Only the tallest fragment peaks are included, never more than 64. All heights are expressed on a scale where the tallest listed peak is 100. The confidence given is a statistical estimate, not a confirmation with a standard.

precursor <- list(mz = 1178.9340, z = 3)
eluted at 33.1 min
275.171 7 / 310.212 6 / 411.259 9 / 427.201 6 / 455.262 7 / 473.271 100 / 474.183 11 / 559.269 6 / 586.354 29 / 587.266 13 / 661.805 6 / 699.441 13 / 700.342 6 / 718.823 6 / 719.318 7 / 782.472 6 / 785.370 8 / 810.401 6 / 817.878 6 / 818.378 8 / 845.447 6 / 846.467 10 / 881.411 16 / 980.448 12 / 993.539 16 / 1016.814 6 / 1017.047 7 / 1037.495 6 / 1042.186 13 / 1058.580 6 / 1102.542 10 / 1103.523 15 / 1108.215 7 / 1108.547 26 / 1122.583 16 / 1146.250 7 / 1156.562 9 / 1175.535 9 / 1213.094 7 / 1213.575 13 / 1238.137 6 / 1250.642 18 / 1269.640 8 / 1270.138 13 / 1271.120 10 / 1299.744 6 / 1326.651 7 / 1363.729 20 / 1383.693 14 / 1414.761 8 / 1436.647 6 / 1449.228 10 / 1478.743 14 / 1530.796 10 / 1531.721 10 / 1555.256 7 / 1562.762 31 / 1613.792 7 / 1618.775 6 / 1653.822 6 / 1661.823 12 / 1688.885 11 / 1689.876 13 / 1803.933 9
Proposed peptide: VLPTPMMNIINGGAHADNPIDIQEFM[Oxidation]ILPTGAK [99%]
PTMs: oxidation on M26; Elemental formula: C156H252N40O47S3; Monoisotopic mass: 3533.7721 Da; Explained intensity: 60%; Cleavages seen: 16 of 32; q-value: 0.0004; Measured neutral mass: 3533.780 Da; Residues whose order the peaks leave open: V1-L2, P5-I9, N11-N18, P19-I20, P29-T30, G31-K33
Fragment matches:
- 275.171: y3
- 310.212: b3
- 411.259: b4
- 427.201: internal PTPM
- 455.262: y5-H2O
- 473.271: y5
- 474.183: internal PMMN
- 586.354: y6
- 587.266: internal PMMNI
- 699.441: y7
- 782.472: y8-CH4SO
- 846.467: y8
- 993.539: y9
- 1058.580: y10-CH4SO
- 1108.215: y31 3+
- 1108.547: y31 3+ iso1
- 1122.583: y10
- 1213.094: y23 2+
- 1250.642: y11
- 1269.640: y24 2+
- 1270.138: y24 2+ iso1
- 1363.729: y12
- 1414.761: y13-CH4SO
- 1478.743: y13
- 1562.762: y29 2+
- 1661.823: y31 2+
- 1688.885: y15
- 1689.876: y15 iso1

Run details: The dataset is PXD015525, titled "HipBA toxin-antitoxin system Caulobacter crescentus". Origin (species): Caulobacter vibrioides NA1000. Sample conditions: strain: NA1000; material: cells; genotype: wild type; time: exponential phase; medium: PYE; extract: SCX fraction, IMAC phosphopeptide enrichment. Proteolysis: trypsin. Measured on Q Exactive (HCD).